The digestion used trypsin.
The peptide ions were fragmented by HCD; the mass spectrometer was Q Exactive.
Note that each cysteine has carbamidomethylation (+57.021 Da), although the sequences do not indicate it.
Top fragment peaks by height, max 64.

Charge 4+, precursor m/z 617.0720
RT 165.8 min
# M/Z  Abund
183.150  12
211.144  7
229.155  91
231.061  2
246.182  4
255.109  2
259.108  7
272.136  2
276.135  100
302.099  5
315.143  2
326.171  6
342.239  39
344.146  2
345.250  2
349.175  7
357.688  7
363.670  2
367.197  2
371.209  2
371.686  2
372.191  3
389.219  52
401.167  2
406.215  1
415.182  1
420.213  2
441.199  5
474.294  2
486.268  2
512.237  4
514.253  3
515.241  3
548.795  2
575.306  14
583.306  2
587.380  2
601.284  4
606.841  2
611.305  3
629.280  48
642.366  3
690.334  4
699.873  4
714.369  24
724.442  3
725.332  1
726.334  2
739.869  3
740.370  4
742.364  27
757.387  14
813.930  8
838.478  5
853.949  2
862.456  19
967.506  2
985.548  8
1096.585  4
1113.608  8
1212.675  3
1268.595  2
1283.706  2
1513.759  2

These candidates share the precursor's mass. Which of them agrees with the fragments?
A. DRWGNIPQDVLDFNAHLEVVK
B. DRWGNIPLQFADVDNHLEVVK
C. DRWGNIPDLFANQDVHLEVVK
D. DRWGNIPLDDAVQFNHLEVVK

Selected: D, DRWGNIPLDDAVQFNHLEVVK.

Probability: 0.99
Marked peaks:
- 183.150: IP-CO internal
- 211.144: IP internal
- 229.155: y2-NH3
- 231.061: DD internal
- 246.182: y2
- 255.109: b2-NH3
- 272.136: b2
- 276.135: QF internal
- 302.099: DDA internal
- 315.143: b5++
- 326.171: PLD internal
- 344.146: LDD internal
- 345.250: y3
- 371.686: b6++
- 401.167: DDAV internal
- 415.182: LDDA internal
- 420.213: b7++
- 441.199: PLDD internal
- 474.294: y4
- 512.237: PLDDA internal
- 514.253: RWGN internal
- 515.241: b4
- 548.795: y9-NH3++
- 575.306: y15+++
- 587.380: y5
- 601.284: a5
- 606.841: y10++
- 611.305: PLDDAV internal
- 629.280: b5
- 642.366: y11++
- 699.873: y12++
- 714.369: a6
- 724.442: y6
- 725.332: b6-NH3
- 742.364: b6
- 757.387: y13++
- 813.930: y14++
- 838.478: y7
- 853.949: y15-NH3++
- 862.456: y15++
- 967.506: y17-NH3++
- 985.548: y8
- 1096.585: y9-NH3
- 1113.608: y9
- 1212.675: y10
- 1283.706: y11
- 1513.759: y13